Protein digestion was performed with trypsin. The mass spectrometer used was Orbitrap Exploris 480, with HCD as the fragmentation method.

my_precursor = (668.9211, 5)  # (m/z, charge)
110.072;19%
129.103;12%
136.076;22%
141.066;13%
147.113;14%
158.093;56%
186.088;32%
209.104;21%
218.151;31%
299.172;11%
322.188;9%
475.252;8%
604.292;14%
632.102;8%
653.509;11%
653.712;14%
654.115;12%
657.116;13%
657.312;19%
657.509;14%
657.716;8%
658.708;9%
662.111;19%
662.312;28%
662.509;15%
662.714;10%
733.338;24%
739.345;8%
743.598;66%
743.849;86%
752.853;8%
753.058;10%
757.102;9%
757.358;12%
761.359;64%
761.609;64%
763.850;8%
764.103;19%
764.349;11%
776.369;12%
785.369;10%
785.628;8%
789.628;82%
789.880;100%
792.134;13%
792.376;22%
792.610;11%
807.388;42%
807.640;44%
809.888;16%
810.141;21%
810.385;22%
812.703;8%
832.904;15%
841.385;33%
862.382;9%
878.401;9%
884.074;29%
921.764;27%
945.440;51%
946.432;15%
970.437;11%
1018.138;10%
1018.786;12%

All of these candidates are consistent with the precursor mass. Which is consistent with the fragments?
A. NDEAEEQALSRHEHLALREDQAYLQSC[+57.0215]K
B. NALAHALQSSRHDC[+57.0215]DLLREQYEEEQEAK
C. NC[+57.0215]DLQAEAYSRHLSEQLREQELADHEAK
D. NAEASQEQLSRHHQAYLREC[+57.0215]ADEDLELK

B = NALAHALQSSRHDC[+57.0215]DLLREQYEEEQEAK. Matched b and y fragment ions: 1 for A, 15 for B, 3 for C and 2 for D.

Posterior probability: 0.99
Annotated peaks: [(110.072, "Imm-H"), (129.103, "y1-H2O"), (136.076, "Imm-Y"), (147.113, "y1"), (158.093, "a2"), (186.088, "b2"), (218.151, "y2"), (299.172, "b3"), (322.188, "internal LAH"), (475.252, "y4"), (604.292, "y5"), (733.338, "y6"), (776.369, "y12++"), (832.904, "y13++"), (841.385, "y20+++"), (862.382, "y7"), (884.074, "y21+++"), (921.764, "y22+++"), (945.440, "y23+++"), (970.437, "y15++")]